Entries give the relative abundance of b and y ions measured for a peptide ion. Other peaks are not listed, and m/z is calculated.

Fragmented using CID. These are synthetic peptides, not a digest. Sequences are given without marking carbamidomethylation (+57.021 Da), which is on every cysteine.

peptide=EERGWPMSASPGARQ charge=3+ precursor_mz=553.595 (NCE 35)
756.85	100 = b14²⁺
528.29	71 = y5
566.25	51 = b10²⁺
522.73	41 = b9²⁺
615.32	23 = y6
264.65	20 = y5²⁺
501.25	15 = y10²⁺
443.70	13 = b7²⁺
773.39	12 = y8
487.21	11 = b8²⁺
658.29	10 = b5
700.85	10 = y13²⁺
431.24	10 = y4
378.18	9 = b6²⁺
308.16	8 = y6²⁺
686.36	7 = y7
886.39	6 = b7
765.37	5 = y14²⁺
1131.49	5 = b10
472.22	4 = b4
643.29	4 = b12²⁺
387.20	4 = y8²⁺
1044.46	3 = b9
374.21	2 = y3
904.43	2 = y9
622.80	2 = y12²⁺
973.42	2 = b8
303.18	1 = y2
415.19	1 = b3
259.09	1 = b2
594.28	1 = y11²⁺
208.10	1 = b3²⁺
1001.48	1 = y10
216.12	1 = y4²⁺

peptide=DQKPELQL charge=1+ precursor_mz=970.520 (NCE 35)
599.34	100 = y5
855.49	72 = y7
839.43	43 = b7
711.37	29 = b6
727.43	25 = y6
598.28	6 = b5
373.24	3 = y3
469.24	2 = b4
372.19	1 = b3
502.29	1 = y4

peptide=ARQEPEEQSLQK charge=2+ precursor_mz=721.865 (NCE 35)
1168.56	100 = b10
485.25	99 = b4
958.48	94 = y8
840.38	72 = b7
1296.62	65 = b11
968.44	59 = b8
711.34	46 = b6
1055.48	38 = b9
475.29	28 = y4
528.24	24 = b9²⁺
603.35	23 = y5
732.39	19 = y6
356.17	16 = b6²⁺
356.20	16 = b3
648.81	12 = b11²⁺
484.73	12 = b8²⁺
388.26	11 = y3
275.17	11 = y2
1215.59	8 = y10
228.15	8 = b2
582.30	5 = b5
1087.53	5 = y9
686.35	4 = y11²⁺
420.70	3 = b7²⁺
861.43	2 = y7
479.75	1 = y8²⁺
544.27	1 = y9²⁺
608.30	1 = y10²⁺
431.22	1 = y7²⁺

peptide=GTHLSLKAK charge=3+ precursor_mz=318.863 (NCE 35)
398.76	100 = y7²⁺
330.23	20 = y6²⁺
159.08	13 = b2
296.14	10 = b3
346.24	10 = y3
273.68	9 = y5²⁺
218.15	9 = y2
546.36	8 = y5
459.33	6 = y4
449.28	5 = y8²⁺
404.74	5 = b8²⁺
147.11	4 = y1
496.25	3 = b5
230.17	3 = y4²⁺
173.63	3 = y3²⁺
409.22	2 = b4
369.22	2 = b7²⁺
248.63	2 = b5²⁺
609.34	2 = b6
659.45	1 = y6
205.11	1 = b4²⁺
737.43	1 = b7

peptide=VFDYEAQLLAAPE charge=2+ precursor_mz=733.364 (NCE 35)
1221.61	100 = b11
245.11	56 = y2
1150.58	50 = b10
1079.54	27 = b9
316.15	26 = y3
966.46	22 = b8
853.37	18 = b7
613.36	17 = y6
500.27	14 = y5
387.19	8 = y4
812.45	8 = y8
654.28	7 = b5
725.31	6 = b6
941.49	2 = y9
741.41	2 = y7
525.23	1 = b4
362.17	1 = b3
1104.56	1 = y10
1219.58	1 = y11
1318.67	1 = b12
247.14	1 = b2

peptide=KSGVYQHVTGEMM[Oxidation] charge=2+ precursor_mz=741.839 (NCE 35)
659.32	100 = b12²⁺
593.80	78 = b11²⁺
899.47	75 = b8
584.21	58 = y5
1186.59	39 = b11
820.33	35 = y7
1000.52	33 = b9
297.09	31 = y2
800.40	26 = b7
663.35	21 = b6
1111.45	19 = y9
683.27	17 = y6
483.16	15 = y4
1317.63	14 = b12
1354.58	14 = y12
450.24	11 = b8²⁺
535.29	10 = b5
1267.54	8 = y11
1057.54	8 = b10
556.23	8 = y9²⁺
372.22	7 = b4
948.39	6 = y8
529.27	6 = b10²⁺
426.14	5 = y3
500.76	5 = b9²⁺
634.28	3 = y11²⁺
400.71	1 = b7²⁺
1210.52	1 = y10
216.13	1 = b2
332.18	1 = b6²⁺
273.16	1 = b3